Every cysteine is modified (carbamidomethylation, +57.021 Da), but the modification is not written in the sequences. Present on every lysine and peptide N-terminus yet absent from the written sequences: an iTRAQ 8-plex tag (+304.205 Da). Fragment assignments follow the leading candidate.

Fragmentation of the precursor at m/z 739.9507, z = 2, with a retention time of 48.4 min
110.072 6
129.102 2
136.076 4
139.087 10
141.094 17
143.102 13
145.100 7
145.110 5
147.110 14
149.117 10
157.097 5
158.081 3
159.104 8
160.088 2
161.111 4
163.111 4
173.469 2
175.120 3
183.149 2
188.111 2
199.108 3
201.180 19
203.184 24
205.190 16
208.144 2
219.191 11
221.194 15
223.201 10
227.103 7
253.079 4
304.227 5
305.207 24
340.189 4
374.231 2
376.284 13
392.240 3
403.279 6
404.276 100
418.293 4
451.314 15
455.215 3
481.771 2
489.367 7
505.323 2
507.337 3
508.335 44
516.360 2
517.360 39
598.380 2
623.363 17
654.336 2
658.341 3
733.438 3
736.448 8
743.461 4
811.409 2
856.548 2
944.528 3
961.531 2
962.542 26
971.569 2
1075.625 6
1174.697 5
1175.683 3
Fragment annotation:
y1: 451.314
y2: 508.335
y3: 623.363
y4: 736.448
y6: 962.542
y6²⁺: 481.771
y7: 1075.625
b1: 404.276
b2: 517.360
b4: 743.461
b5: 856.548
b6: 971.569
y6-H2O: 944.528
a1: 376.284
a2: 489.367
int(PE-CO): 199.108
int(PE): 227.103
Ranked matches:
1. VIPELN(+0.98)GK (almost certain)
Modifications: deamidation on N6 | Theoretical neutral mass: 1477.8966 Da | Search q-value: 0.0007 | Observed mass: 1477.887 Da | Stretches of unproven order: P3-E4

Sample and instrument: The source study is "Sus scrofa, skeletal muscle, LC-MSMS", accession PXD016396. The material is from Sus scrofa domesticus. Experimental condition: run type: fraction series; strain: Duroc x Landrace x Large White crossbred; material: longissimus dorsi skeletal muscle; multiplexed diets: control (1.31% lysine), lysine deficiency (0.83% lysine), lysine rescue, pooled reference; fraction: 10. enzyme=trypsin. Instrument: Orbitrap Fusion; fragmentation: HCD.